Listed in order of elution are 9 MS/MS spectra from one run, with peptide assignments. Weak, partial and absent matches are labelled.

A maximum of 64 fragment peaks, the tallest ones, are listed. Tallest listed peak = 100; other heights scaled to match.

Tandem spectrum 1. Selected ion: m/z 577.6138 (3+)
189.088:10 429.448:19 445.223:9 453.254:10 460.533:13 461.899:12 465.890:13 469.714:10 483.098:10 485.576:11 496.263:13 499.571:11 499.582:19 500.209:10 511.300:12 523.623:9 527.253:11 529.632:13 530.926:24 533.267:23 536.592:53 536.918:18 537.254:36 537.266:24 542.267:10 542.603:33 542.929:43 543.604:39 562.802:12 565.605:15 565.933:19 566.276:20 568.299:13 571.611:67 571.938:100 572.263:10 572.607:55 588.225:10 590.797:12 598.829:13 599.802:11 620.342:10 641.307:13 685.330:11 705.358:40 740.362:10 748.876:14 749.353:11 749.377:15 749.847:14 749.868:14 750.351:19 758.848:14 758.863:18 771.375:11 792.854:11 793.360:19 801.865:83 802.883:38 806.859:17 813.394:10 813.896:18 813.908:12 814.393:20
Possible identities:
1. KSGMEGRKKMFESES (prob. 90%)
Matched intensity: 36% | Bonds covered: 5 of 14 | Protein's organism: Mus musculus | Order not shown by the fragments: S2-E5, G6-E12
Fragment ions:
189.088 10 unknown
429.448 19 unknown
445.223 9 unknown
453.254 10 unknown
460.533 13 unknown
461.899 12 unknown
465.890 13 unknown
469.714 10 unknown
483.098 10 unknown
485.576 11 unknown
496.263 13 unknown
499.571 11 unknown
499.582 19 unknown
500.209 10 unknown
511.300 12 unknown
523.623 9 unknown
527.253 11 unknown
529.632 13 unknown
530.926 24 unknown
533.267 23 unknown
536.592 53 unknown
536.918 18 unknown
537.254 36 unknown
537.266 24 unknown
542.267 10 unknown
542.603 33 unknown
542.929 43 unknown
543.604 39 unknown
562.802 12 unknown
565.605 15 unknown
565.933 19 unknown
566.276 20 unknown
568.299 13 unknown
571.611 67 prec-H2O(3+)
571.938 100 prec-NH3(3+)
572.263 10 unknown
572.607 55 unknown
588.225 10 unknown
590.797 12 y10-H2O(2+)
598.829 13 unknown
599.802 11 y10(2+)
620.342 10 unknown
641.307 13 unknown
685.330 11 unknown
705.358 40 b12(2+)
740.362 10 b13-NH3(2+)
748.876 14 b13(2+)
749.353 11 y13-H2O(2+)
749.377 15 b13(2+) 13C
749.847 14 y13-NH3(2+)
749.868 14 unknown
750.351 19 y13-NH3(2+) 13C
758.848 14 unknown
758.863 18 unknown
771.375 11 unknown
792.854 11 y14-H2O(2+)
793.360 19 y14-NH3(2+)
801.865 83 y14(2+)
802.883 38 unknown
806.859 17 unknown
813.394 10 b14(2+)
813.896 18 b14(2+) 13C
813.908 12 unknown
814.393 20 b14(2+) 13C2

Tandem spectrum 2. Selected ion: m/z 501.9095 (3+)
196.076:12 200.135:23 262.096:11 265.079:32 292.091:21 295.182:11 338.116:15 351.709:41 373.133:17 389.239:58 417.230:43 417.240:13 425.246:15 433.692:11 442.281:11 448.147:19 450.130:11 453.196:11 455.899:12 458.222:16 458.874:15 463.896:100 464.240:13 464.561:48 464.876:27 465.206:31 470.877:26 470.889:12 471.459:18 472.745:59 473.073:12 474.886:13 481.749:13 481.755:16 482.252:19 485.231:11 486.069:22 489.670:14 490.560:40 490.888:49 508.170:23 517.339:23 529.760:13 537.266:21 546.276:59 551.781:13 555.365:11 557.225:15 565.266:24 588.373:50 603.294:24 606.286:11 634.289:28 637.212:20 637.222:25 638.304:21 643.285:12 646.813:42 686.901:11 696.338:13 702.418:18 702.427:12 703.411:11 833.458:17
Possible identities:
1. NPSNEEMNAKKIE (prob. 99%)
Matched intensity: 43% | Bonds covered: 10 of 12 | Protein's organism: Mus musculus | Order not shown by the fragments: K11-E13
Fragment ions:
196.076 12 unknown
200.135 23 unknown
262.096 11 unknown
265.079 32 unknown
292.091 21 unknown
295.182 11 unknown
338.116 15 unknown
351.709 41 y6(2+)
373.133 17 unknown
389.239 58 y3
417.230 43 y7(2+)
417.240 13 unknown
425.246 15 unknown
433.692 11 unknown
442.281 11 internal-NAKK
448.147 19 unknown
450.130 11 unknown
453.196 11 unknown
455.899 12 unknown
458.222 16 unknown
458.874 15 unknown
463.896 100 y12(3+)
464.240 13 unknown
464.561 48 unknown
464.876 27 unknown
465.206 31 unknown
470.877 26 unknown
470.889 12 unknown
471.459 18 unknown
472.745 59 y8-H2O(2+)
473.073 12 unknown
474.886 13 unknown
481.749 13 unknown
481.755 16 y8(2+)
482.252 19 y8(2+) 13C
485.231 11 unknown
486.069 22 unknown
489.670 14 unknown
490.560 40 unknown
490.888 49 unknown
508.170 23 unknown
517.339 23 y4
529.760 13 unknown
537.266 21 y9-H2O(2+)
546.276 59 y9(2+)
551.781 13 unknown
555.365 11 unknown
557.225 15 internal-PSNEE
565.266 24 unknown
588.373 50 y5
603.294 24 y10(2+)
606.286 11 unknown
634.289 28 unknown
637.212 20 unknown
637.222 25 unknown
638.304 21 y11-NH3(2+)
643.285 12 unknown
646.813 42 y11(2+)
686.901 11 unknown
696.338 13 unknown
702.418 18 y6
702.427 12 unknown
703.411 11 unknown
833.458 17 y7

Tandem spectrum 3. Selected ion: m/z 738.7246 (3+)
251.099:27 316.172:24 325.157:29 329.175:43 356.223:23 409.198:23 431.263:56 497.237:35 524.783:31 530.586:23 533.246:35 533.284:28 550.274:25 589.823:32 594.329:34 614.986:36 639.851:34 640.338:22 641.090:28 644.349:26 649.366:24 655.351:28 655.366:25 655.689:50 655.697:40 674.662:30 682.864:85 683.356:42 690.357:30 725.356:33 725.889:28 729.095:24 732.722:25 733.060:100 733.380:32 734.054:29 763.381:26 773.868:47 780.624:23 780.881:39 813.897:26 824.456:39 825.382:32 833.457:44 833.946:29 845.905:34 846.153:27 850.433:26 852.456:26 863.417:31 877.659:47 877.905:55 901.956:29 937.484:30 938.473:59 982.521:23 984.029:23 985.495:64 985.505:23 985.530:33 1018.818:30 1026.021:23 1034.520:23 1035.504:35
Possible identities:
1. SYGQLKSSGQLKSGGSAFGQVK (prob. 90%)
Matched intensity: 33% | Bonds covered: 10 of 21 | Order not shown by the fragments: S1-Y2, G3-L5, K6-S7, S8-Q10, G14-S16, A17-F18, G19-V21
Fragment ions:
251.099 27 b2
316.172 24 unknown
325.157 29 unknown
329.175 43 unknown
356.223 23 unknown
409.198 23 unknown
431.263 56 y4
497.237 35 unknown
524.783 31 y11-NH3(2+)
530.586 23 unknown
533.246 35 unknown
533.284 28 y11(2+)
550.274 25 unknown
589.823 32 y12(2+)
594.329 34 unknown
614.986 36 unknown
639.851 34 unknown
640.338 22 unknown
641.090 28 unknown
644.349 26 unknown
649.366 24 y6
655.351 28 y20(3+)
655.366 25 unknown
655.689 50 y20(3+) 13C
655.697 40 unknown
674.662 30 unknown
682.864 85 b13(2+)
683.356 42 unknown
690.357 30 unknown
725.356 33 unknown
725.889 28 y15(2+)
729.095 24 unknown
732.722 25 prec-H2O(3+)
733.060 100 prec-NH3(3+)
733.380 32 unknown
734.054 29 unknown
763.381 26 unknown
773.868 47 unknown
780.624 23 unknown
780.881 39 unknown
813.897 26 unknown
824.456 39 y17-H2O(2+)
825.382 32 unknown
833.457 44 y17(2+)
833.946 29 unknown
845.905 34 unknown
846.153 27 unknown
850.433 26 y9
852.456 26 unknown
863.417 31 unknown
877.659 47 unknown
877.905 55 unknown
901.956 29 unknown
937.484 30 y10
938.473 59 unknown
982.521 23 y20(2+)
984.029 23 unknown
985.495 64 unknown
985.505 23 unknown
985.530 33 unknown
1018.818 30 unknown
1026.021 23 b21-NH3(2+)
1034.520 23 b21(2+)
1035.504 35 unknown

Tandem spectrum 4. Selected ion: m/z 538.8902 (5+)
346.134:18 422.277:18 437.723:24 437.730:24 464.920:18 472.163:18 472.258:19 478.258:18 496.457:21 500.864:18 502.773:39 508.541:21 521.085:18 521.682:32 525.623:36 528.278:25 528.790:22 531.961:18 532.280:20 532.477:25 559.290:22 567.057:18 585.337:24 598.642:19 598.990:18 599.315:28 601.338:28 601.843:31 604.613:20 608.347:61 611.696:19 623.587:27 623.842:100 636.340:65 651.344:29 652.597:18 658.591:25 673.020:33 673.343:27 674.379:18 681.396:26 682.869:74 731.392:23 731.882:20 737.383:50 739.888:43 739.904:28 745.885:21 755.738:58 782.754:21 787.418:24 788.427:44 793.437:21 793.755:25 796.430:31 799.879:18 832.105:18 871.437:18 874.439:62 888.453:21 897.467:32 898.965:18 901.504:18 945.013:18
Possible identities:
1. AQLNTKQLSDLNYKAKHEGEKFK (prob. 99%)
Matched intensity: 36% | Bonds covered: 11 of 22 | Protein's organism: Mus musculus | Order not shown by the fragments: A1-T5, K6-Q7, S9-D10, K14-K16, G19-E20, K21-K23
Fragment ions:
346.134 18 unknown
422.277 18 y3
437.723 24 y7(2+)
437.730 24 unknown
464.920 18 unknown
472.163 18 unknown
472.258 19 unknown
478.258 18 unknown
496.457 21 unknown
500.864 18 unknown
502.773 39 unknown
508.541 21 unknown
521.085 18 unknown
521.682 32 unknown
525.623 36 unknown
528.278 25 b5
528.790 22 unknown
531.961 18 unknown
532.280 20 unknown
532.477 25 unknown
559.290 22 unknown
567.057 18 unknown
585.337 24 unknown
598.642 19 y15(3+)
598.990 18 unknown
599.315 28 unknown
601.338 28 y10(2+)
601.843 31 y10(2+) 13C
604.613 20 unknown
608.347 61 y5
611.696 19 unknown
623.587 27 unknown
623.842 100 unknown
636.340 65 y16(3+)
651.344 29 unknown
652.597 18 unknown
658.591 25 unknown
673.020 33 unknown
673.343 27 unknown
674.379 18 unknown
681.396 26 unknown
682.869 74 y11(2+)
731.392 23 y12-NH3(2+)
731.882 20 unknown
737.383 50 y6
739.888 43 y12(2+)
739.904 28 unknown
745.885 21 unknown
755.738 58 unknown
782.754 21 unknown
787.418 24 y13-H2O(2+)
788.427 44 unknown
793.437 21 unknown
793.755 25 unknown
796.430 31 y13(2+)
799.879 18 unknown
832.105 18 unknown
871.437 18 unknown
874.439 62 y7
888.453 21 y15-H2O(2+)
897.467 32 y15(2+)
898.965 18 unknown
901.504 18 unknown
945.013 18 y16-H2O(2+)

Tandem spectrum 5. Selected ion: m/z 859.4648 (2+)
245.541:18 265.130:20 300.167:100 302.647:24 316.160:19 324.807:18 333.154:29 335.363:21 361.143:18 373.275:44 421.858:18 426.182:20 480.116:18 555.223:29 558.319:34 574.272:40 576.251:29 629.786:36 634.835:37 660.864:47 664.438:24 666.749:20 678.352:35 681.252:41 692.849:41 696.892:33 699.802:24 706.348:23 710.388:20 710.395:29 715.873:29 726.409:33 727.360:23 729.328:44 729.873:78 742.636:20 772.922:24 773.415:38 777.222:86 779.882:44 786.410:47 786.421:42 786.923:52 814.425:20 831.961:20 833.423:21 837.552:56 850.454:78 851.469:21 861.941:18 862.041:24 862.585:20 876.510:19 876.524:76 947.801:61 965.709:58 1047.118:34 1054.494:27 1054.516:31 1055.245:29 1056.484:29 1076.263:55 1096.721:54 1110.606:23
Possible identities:
1. GKNYELHPDKYILK (prob. 80%)
Fragment ions:
245.541 18 unknown
265.130 20 unknown
300.167 100 b3
302.647 24 unknown
316.160 19 unknown
324.807 18 unknown
333.154 29 unknown
335.363 21 unknown
361.143 18 unknown
373.275 44 y3
421.858 18 unknown
426.182 20 unknown
480.116 18 unknown
555.223 29 unknown
558.319 34 unknown
574.272 40 b5-H2O
576.251 29 unknown
629.786 36 unknown
634.835 37 unknown
660.864 47 unknown
664.438 24 y5
666.749 20 unknown
678.352 35 unknown
681.252 41 unknown
692.849 41 unknown
696.892 33 unknown
699.802 24 unknown
706.348 23 unknown
710.388 20 unknown
710.395 29 unknown
715.873 29 unknown
726.409 33 unknown
727.360 23 unknown
729.328 44 unknown
729.873 78 b12(2+)
742.636 20 unknown
772.922 24 unknown
773.415 38 unknown
777.222 86 unknown
779.882 44 unknown
786.410 47 b13(2+)
786.421 42 unknown
786.923 52 unknown
814.425 20 unknown
831.961 20 unknown
833.423 21 unknown
837.552 56 unknown
850.454 78 prec-H2O(2+)
851.469 21 unknown
861.941 18 unknown
862.041 24 unknown
862.585 20 unknown
876.510 19 unknown
876.524 76 y7
947.801 61 unknown
965.709 58 unknown
1047.118 34 unknown
1054.494 27 b9
1054.516 31 unknown
1055.245 29 unknown
1056.484 29 unknown
1076.263 55 unknown
1096.721 54 unknown
1110.606 23 unknown

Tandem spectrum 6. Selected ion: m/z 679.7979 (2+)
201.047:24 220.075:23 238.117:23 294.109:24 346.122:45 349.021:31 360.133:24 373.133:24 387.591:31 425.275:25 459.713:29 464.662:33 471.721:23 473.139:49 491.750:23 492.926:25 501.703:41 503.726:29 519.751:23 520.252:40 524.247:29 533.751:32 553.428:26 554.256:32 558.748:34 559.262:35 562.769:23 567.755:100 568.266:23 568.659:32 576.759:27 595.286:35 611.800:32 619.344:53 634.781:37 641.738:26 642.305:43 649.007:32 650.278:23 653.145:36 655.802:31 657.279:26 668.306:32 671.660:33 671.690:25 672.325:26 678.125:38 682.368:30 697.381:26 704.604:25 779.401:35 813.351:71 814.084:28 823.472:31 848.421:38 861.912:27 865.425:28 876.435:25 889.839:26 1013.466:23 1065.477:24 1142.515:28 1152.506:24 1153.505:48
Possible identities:
1. SEETVRESFSMG (prob. 99%)
Matched intensity: 21% | Bonds covered: 6 of 11 | Protein's organism: Mus musculus | Order not shown by the fragments: S1-E2, T4-V5, R6-S8, M11-G12
Fragment ions:
201.047 24 unknown
220.075 23 unknown
238.117 23 unknown
294.109 24 y3
346.122 45 b3
349.021 31 unknown
360.133 24 unknown
373.133 24 unknown
387.591 31 unknown
425.275 25 unknown
459.713 29 b8(2+)
464.662 33 unknown
471.721 23 unknown
473.139 49 unknown
491.750 23 unknown
492.926 25 unknown
501.703 41 unknown
503.726 29 unknown
519.751 23 unknown
520.252 40 internal-RESF
524.247 29 unknown
533.751 32 unknown
553.428 26 unknown
554.256 32 unknown
558.748 34 unknown
559.262 35 unknown
562.769 23 unknown
567.755 100 b10-H2O(2+)
568.266 23 unknown
568.659 32 unknown
576.759 27 b10(2+)
595.286 35 unknown
611.800 32 unknown
619.344 53 unknown
634.781 37 unknown
641.738 26 unknown
642.305 43 unknown
649.007 32 unknown
650.278 23 unknown
653.145 36 unknown
655.802 31 unknown
657.279 26 unknown
668.306 32 unknown
671.660 33 unknown
671.690 25 unknown
672.325 26 unknown
678.125 38 unknown
682.368 30 unknown
697.381 26 unknown
704.604 25 unknown
779.401 35 unknown
813.351 71 y7
814.084 28 unknown
823.472 31 unknown
848.421 38 unknown
861.912 27 unknown
865.425 28 unknown
876.435 25 unknown
889.839 26 unknown
1013.466 23 y9
1065.477 24 b9
1142.515 28 y10
1152.506 24 b10
1153.505 48 unknown

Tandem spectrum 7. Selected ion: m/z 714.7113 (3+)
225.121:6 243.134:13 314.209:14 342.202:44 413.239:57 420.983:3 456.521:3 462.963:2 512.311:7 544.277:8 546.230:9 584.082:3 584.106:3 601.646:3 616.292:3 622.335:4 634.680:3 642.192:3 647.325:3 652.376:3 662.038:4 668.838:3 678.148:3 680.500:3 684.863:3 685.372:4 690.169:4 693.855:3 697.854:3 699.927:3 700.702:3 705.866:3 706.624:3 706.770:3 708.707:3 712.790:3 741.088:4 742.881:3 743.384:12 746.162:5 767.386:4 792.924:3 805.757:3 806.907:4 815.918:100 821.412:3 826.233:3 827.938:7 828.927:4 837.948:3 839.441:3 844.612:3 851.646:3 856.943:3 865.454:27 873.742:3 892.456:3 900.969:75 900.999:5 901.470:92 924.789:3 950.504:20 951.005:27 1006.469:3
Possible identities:
1. (+42.01)-SLVAVPFYQKRHKHFDQ (prob. 90%)
Matched intensity: 77% | Bonds covered: 7 of 16 | Protein's organism: Mus musculus | Order not shown by the fragments: S1-L2, Y8-K13, H14-Q17
Fragment ions:
225.121 6 b2-H2O
243.134 13 b2
314.209 14 a3
342.202 44 b3
413.239 57 b4
420.983 3 unknown
456.521 3 unknown
462.963 2 unknown
512.311 7 b5
544.277 8 unknown
546.230 9 y4
584.082 3 unknown
584.106 3 unknown
601.646 3 unknown
616.292 3 unknown
622.335 4 unknown
634.680 3 unknown
642.192 3 unknown
647.325 3 unknown
652.376 3 unknown
662.038 4 unknown
668.838 3 unknown
678.148 3 unknown
680.500 3 unknown
684.863 3 unknown
685.372 4 unknown
690.169 4 unknown
693.855 3 y10(2+)
697.854 3 unknown
699.927 3 unknown
700.702 3 unknown
705.866 3 unknown
706.624 3 unknown
706.770 3 unknown
708.707 3 prec-H2O(3+)
712.790 3 unknown
741.088 4 unknown
742.881 3 unknown
743.384 12 unknown
746.162 5 unknown
767.386 4 y11(2+)
792.924 3 unknown
805.757 3 unknown
806.907 4 y12-H2O(2+)
815.918 100 y12(2+)
821.412 3 unknown
826.233 3 unknown
827.938 7 unknown
828.927 4 unknown
837.948 3 unknown
839.441 3 unknown
844.612 3 unknown
851.646 3 unknown
856.943 3 y13-NH3(2+)
865.454 27 y13(2+)
873.742 3 unknown
892.456 3 y14-NH3(2+)
900.969 75 y14(2+)
900.999 5 unknown
901.470 92 y14(2+) 13C
924.789 3 unknown
950.504 20 y15(2+)
951.005 27 y15(2+) 13C
1006.469 3 unknown

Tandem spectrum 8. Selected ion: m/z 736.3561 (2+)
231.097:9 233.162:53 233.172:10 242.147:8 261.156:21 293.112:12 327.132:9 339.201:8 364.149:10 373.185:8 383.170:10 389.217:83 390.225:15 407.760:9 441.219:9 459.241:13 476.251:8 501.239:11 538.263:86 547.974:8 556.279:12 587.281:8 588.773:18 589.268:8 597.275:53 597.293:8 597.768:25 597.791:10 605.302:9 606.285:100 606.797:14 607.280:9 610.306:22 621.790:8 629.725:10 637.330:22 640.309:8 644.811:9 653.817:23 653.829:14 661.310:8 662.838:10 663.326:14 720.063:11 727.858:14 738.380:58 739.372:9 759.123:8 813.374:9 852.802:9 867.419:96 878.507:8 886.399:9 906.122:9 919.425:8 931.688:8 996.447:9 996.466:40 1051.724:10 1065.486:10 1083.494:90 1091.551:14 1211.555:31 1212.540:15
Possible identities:
1. FLQSEETVRESF (prob. 99%)
Matched intensity: 67% | Bonds covered: 9 of 11 | Protein's organism: Mus musculus | Order not shown by the fragments: F1-L2, R9-E10
Fragment ions:
231.097 9 internal-ET
233.162 53 a2
233.172 10 unknown
242.147 8 unknown
261.156 21 b2
293.112 12 unknown
327.132 9 unknown
339.201 8 unknown
364.149 10 y3-H2O
373.185 8 internal-RES
383.170 10 unknown
389.217 83 b3
390.225 15 unknown
407.760 9 unknown
441.219 9 unknown
459.241 13 unknown
476.251 8 b4
501.239 11 unknown
538.263 86 y4
547.974 8 unknown
556.279 12 unknown
587.281 8 b5-H2O
588.773 18 unknown
589.268 8 unknown
597.275 53 y10-H2O(2+)
597.293 8 unknown
597.768 25 y10-NH3(2+)
597.791 10 unknown
605.302 9 b5
606.285 100 y10(2+)
606.797 14 unknown
607.280 9 unknown
610.306 22 b10(2+)
621.790 8 unknown
629.725 10 unknown
637.330 22 y5
640.309 8 unknown
644.811 9 b11-H2O(2+)
653.817 23 b11(2+)
653.829 14 unknown
661.310 8 unknown
662.838 10 unknown
663.326 14 unknown
720.063 11 unknown
727.858 14 unknown
738.380 58 y6
739.372 9 unknown
759.123 8 unknown
813.374 9 unknown
852.802 9 unknown
867.419 96 y7
878.507 8 unknown
886.399 9 unknown
906.122 9 unknown
919.425 8 unknown
931.688 8 unknown
996.447 9 unknown
996.466 40 y8
1051.724 10 unknown
1065.486 10 y9-H2O
1083.494 90 y9
1091.551 14 unknown
1211.555 31 y10
1212.540 15 unknown

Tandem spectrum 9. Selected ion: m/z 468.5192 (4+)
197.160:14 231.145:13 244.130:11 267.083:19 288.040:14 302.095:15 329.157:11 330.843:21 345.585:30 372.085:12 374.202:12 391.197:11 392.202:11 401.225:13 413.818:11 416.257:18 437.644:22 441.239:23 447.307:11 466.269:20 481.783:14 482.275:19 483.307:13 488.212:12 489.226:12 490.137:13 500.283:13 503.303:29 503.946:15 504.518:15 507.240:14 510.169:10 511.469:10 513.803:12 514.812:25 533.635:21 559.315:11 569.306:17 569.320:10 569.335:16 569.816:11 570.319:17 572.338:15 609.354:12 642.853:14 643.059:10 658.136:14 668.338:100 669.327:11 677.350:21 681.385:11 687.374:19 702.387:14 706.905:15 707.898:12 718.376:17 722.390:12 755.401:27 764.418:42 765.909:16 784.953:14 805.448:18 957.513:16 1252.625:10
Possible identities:
1. PRIDADLKLDFKDVLL (prob. 90%)
Matched intensity: 25% | Bonds covered: 7 of 15 | Protein's organism: Mus musculus | Order not shown by the fragments: P1-D4, A5-D6, L7-K8, L9-D10, V14-L16
Fragment ions:
197.160 14 unknown
231.145 13 unknown
244.130 11 unknown
267.083 19 unknown
288.040 14 unknown
302.095 15 unknown
329.157 11 unknown
330.843 21 unknown
345.585 30 unknown
372.085 12 unknown
374.202 12 unknown
391.197 11 internal-DFK
392.202 11 unknown
401.225 13 unknown
413.818 11 unknown
416.257 18 unknown
437.644 22 unknown
441.239 23 unknown
447.307 11 unknown
466.269 20 unknown
481.783 14 y8(2+)
482.275 19 b4
483.307 13 unknown
488.212 12 unknown
489.226 12 unknown
490.137 13 unknown
500.283 13 unknown
503.303 29 unknown
503.946 15 unknown
504.518 15 unknown
507.240 14 unknown
510.169 10 unknown
511.469 10 unknown
513.803 12 unknown
514.812 25 unknown
533.635 21 unknown
559.315 11 unknown
569.306 17 unknown
569.320 10 b10(2+)
569.335 16 unknown
569.816 11 unknown
570.319 17 unknown
572.338 15 unknown
609.354 12 unknown
642.853 14 b11(2+)
643.059 10 unknown
658.136 14 unknown
668.338 100 b6
669.327 11 unknown
677.350 21 unknown
681.385 11 unknown
687.374 19 unknown
702.387 14 unknown
706.905 15 b12(2+)
707.898 12 unknown
718.376 17 unknown
722.390 12 unknown
755.401 27 b13-H2O(2+)
764.418 42 b13(2+)
765.909 16 unknown
784.953 14 unknown
805.448 18 b14-NH3(2+)
957.513 16 unknown
1252.625 10 unknown

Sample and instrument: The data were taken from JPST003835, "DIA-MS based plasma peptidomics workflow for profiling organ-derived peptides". Organism(s): Mus musculus. The sample: material: muscle; extract: endogenous peptide extract. Protease: none. Analysis was carried out on timsTOF HT.